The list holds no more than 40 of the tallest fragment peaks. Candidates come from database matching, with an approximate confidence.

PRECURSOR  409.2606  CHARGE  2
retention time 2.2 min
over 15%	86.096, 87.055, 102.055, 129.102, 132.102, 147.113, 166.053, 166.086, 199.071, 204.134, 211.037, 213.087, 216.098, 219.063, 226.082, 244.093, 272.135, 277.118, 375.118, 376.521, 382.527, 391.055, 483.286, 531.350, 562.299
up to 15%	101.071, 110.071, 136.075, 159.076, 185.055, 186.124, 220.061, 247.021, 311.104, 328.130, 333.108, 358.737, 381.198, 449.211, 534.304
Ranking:
#1 TGKTLIGK 98%
Formula: C36H68N10O11; Calculated monoisotopic mass: 816.5069 Da; Precursor mass error: -0.3 ppm; Share of listed intensity explained: 26%; Bond coverage: 5 of 7; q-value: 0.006; Species: Homo sapiens; Measured neutral mass: 816.507 Da; Residues whose order the peaks leave open: T4-I6
Fragment assignments: 86.096 L/I immonium; 129.102 y1-18; 147.113 y1; 159.076 b2; 186.124 y2-18; 204.134 y2; 358.737 y7^2+; 531.350 y5

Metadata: The sample is from Homo sapiens. Recorded for this sample: strain: LP-1; material: cell line MHC class I immunopeptides; extract: sequential acetonitrile elution (mix). Digestion protocol: none (no protease). Instrument used: Q Exactive. Fragmentation used: HCD.